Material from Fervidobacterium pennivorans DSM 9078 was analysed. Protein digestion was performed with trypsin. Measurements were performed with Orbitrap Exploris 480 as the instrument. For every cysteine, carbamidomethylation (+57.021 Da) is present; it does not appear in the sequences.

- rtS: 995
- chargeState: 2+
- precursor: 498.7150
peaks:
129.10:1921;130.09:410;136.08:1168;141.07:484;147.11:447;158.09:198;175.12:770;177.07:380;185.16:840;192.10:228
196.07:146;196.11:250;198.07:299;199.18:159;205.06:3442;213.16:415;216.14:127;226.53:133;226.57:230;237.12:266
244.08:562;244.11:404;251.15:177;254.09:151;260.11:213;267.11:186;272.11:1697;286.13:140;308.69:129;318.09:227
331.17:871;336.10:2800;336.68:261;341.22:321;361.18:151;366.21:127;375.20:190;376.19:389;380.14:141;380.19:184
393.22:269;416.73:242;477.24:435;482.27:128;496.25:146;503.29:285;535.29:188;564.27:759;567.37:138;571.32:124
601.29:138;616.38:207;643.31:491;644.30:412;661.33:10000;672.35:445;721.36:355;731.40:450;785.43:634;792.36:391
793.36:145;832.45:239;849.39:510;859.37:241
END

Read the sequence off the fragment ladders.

The precursor ion at m/z 498.7150 carries charge 2+, so its neutral mass is 995.415 Da.

The y series is read from the C-terminus and starts from water plus a proton (19.018):
y1 175.12: +156.10 = R
y? 376.19: +201.07 = a gap consistent with N + S
y? 477.24: +101.05 = T
y? 564.27: +87.03 = S
y? 661.33: +97.06 = P
y? 792.36: +131.03 = M
y? 849.39: +57.03 = G
Last y ion to whole peptide (MH+): 147.03 = M(+15.99)

b ions, from the N-terminus, starting at a proton (1.007):
b2 205.06: +204.05 = a gap consistent with G + M(+15.99)
b3 336.10: +131.04 = M

That gives M[Oxidation]GMPST(201.07 Da)R; these steps do not settle the rest.

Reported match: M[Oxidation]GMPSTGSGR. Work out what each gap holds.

201.07 = GSG (calculated 201.075)
Total: 995.416 Da calculated, 995.415 Da from the precursor.

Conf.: secure, 99%
Peaks accounted for:
ion	m/z
b2-CH4SO	141.07
y1-NH3	158.09
y1	175.12
a2	177.07
b2	205.06
b3-CH4SO	272.11
b3-H2O	318.09
y7(2+)	331.17
b3	336.10
y4	376.19
y5	477.24
y6	564.27
y7-H2O	643.31
y7-NH3	644.30
y7	661.33
y8	792.36
y9	849.39